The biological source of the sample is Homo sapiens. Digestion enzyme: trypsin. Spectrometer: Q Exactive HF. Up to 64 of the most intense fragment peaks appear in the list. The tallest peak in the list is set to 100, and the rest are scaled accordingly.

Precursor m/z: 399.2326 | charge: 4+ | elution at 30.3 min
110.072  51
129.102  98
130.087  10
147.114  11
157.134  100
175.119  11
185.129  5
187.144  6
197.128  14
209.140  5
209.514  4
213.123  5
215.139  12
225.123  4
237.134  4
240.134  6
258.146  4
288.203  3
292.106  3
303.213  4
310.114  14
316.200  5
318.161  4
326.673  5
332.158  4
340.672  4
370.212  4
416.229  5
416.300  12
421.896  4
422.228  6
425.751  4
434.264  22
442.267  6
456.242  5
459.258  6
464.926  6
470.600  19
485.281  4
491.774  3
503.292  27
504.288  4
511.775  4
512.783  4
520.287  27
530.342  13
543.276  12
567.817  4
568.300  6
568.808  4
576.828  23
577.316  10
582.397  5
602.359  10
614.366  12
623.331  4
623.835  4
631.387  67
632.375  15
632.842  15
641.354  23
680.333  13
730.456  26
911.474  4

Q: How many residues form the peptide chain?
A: A total of 14 residues.

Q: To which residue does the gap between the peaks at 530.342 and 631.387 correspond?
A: The gap comes to 101.045. The residue that fits is threonine (T), residue mass 101.048.

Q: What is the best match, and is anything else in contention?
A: AIKELGDHVTNLRK
Posterior probability: 99%

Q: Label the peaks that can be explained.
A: y1 147.114 | y2 303.213 | y3 416.300 | y4 530.342 | y5 631.387 | y5 2+ 316.200 | y6 730.456 | y7 2+ 434.264 | y8 2+ 491.774 | y9 2+ 520.287 | y10 2+ 576.828 | y11 2+ 641.354 | y12 3+ 470.600 | b2 185.129 | b4 442.267 | y1-H2O 129.102 | y1-NH3 130.087 | y5-NH3 614.366 | y7-NH3 2+ 425.751 | y9-NH3 2+ 511.775 | y10-H2O 2+ 567.817 | y11-NH3 2+ 632.842 | b4-NH3 2+ 213.123 | a2 157.134 | int HV-CO 209.140 | int HV 237.134 | int KE-H2O 240.134 | int KE 258.146 | int GDH 310.114 | int TNLR 485.281 | imm. H 110.072